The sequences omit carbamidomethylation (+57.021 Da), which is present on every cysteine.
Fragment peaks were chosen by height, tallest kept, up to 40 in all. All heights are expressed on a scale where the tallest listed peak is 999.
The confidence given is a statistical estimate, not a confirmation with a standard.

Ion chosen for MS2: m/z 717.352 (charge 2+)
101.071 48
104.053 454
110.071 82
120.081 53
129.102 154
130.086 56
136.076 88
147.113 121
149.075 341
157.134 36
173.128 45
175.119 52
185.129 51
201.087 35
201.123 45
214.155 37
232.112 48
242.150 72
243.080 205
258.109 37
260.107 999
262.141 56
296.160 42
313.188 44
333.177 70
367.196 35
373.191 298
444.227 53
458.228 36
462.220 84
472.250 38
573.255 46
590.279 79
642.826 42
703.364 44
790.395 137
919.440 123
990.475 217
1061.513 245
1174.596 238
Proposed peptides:
1. MQLAAESLQEADK [0.99]
PTMs: none
Elemental formula: C59H100N16O23S
Share of listed intensity explained: 85%
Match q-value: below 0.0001
Neutral mass: 1432.689 Da
Fragment ions: imm(Q) 101.07; imm(M) 104.05; y1-H2O 129.10; y1-NH3 130.09; y1 147.11; int. LA-CO 157.13; int. SL-CO 173.13; int. LA 185.13; int. AE 201.09; int. SL 201.12; int. QL-CO 214.16; a2 232.11; int. QL 242.15; b2-NH3 243.08; int. QE 258.11; b2 260.11; y2 262.14; int. QLA 313.19; y3 333.18; b3 373.19; b4 444.23; int. ESLQ 458.23; y4 462.22; y5-NH3 573.26; y5 590.28; y12-H2O^2+ 642.83; y6 703.36; y7 790.40; y8 919.44; y9 990.48; y10 1061.51; y11 1174.60

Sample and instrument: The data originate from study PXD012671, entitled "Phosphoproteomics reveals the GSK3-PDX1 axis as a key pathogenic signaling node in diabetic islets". The study's record names Homo sapiens and Mus musculus. Conditions of this sample: material: pancreatic islets. Enzymatic digestion was performed using trypsin. The measurements used Q Exactive as the mass spectrometer and HCD for fragmentation.